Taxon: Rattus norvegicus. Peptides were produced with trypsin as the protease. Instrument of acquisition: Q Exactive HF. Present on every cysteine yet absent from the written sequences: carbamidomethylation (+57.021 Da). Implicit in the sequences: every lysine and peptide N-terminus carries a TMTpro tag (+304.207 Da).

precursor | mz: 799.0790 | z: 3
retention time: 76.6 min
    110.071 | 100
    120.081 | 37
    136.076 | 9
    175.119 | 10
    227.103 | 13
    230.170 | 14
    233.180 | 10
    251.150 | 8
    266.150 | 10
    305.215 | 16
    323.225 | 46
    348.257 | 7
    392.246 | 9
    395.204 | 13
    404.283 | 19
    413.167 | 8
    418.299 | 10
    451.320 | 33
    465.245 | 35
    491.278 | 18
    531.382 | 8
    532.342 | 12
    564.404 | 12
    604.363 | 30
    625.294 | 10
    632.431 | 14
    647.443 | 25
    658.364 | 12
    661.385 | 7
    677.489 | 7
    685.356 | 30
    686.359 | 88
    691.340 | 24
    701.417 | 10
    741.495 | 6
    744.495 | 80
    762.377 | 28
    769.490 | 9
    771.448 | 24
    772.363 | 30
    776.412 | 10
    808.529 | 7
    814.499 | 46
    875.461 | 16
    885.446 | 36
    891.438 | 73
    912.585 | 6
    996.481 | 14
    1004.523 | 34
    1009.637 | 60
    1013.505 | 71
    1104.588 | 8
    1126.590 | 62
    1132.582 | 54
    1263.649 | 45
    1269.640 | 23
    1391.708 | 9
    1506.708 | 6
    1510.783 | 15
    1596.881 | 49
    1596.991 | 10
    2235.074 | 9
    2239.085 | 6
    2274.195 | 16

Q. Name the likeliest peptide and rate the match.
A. VQEDDLQHLQLFTEYGR, secure

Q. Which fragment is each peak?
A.
* 110.071 = imm(H)
* 891.438 = b5
* 1013.505 = y8
* 1126.590 = y9
* 1132.582 = b7
* 1263.649 = y10
* 120.081 = imm(F)
* 885.446 = y7
* 1004.523 = b6
* 772.363 = y6
* 1269.640 = b8
* 404.283 = b1
* 305.215 = tag ion
* 1510.783 = b10
* 996.481 = y16++
* 395.204 = y3
* 532.342 = b2
* 175.119 = y1
* 776.412 = b4
* 625.294 = y5
* 136.076 = imm(Y)
* 1391.708 = y11
* 1104.588 = a7
* 251.150 = internal-HL
* 661.385 = b3

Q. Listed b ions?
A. b1, b2, b3, b4, b5, b6, b7, b8 and b10.

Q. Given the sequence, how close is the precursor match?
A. The error is +0.5 ppm, given a calculated m/z of 799.0786.

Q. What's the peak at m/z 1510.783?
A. Ion b10 is the peak at m/z 1510.783: the first 10 residues (VQEDDLQHLQ), charge 1+.

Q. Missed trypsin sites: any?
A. Count: 0.